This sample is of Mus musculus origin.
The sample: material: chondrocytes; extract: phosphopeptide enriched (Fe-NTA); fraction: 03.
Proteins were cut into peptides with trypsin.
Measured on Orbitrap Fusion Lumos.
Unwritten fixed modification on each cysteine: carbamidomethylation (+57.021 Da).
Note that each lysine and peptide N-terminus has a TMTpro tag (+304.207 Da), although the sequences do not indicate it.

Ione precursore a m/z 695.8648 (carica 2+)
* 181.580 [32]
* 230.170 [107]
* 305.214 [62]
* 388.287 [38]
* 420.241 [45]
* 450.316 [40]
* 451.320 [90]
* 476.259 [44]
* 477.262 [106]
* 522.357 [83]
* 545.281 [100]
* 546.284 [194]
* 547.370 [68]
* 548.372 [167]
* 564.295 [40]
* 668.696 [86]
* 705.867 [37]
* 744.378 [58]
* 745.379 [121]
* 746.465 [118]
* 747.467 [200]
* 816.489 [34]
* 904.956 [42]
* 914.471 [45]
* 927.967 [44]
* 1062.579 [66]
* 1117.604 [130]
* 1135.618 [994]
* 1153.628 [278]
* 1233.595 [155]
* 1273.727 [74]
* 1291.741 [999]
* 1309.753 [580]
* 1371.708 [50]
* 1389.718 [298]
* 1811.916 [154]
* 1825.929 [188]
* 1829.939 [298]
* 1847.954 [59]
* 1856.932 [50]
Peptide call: GDS[Phospho]PQAK [75%]
Observed mass: 1389.715 Da
What each peak is:
m/z 305.21: tag ion
m/z 451.32: y1
m/z 477.26: b2
m/z 522.36: y2
m/z 546.28: b3-H3PO4
m/z 747.47: y4
m/z 816.49: y5-H3PO4
m/z 914.47: y5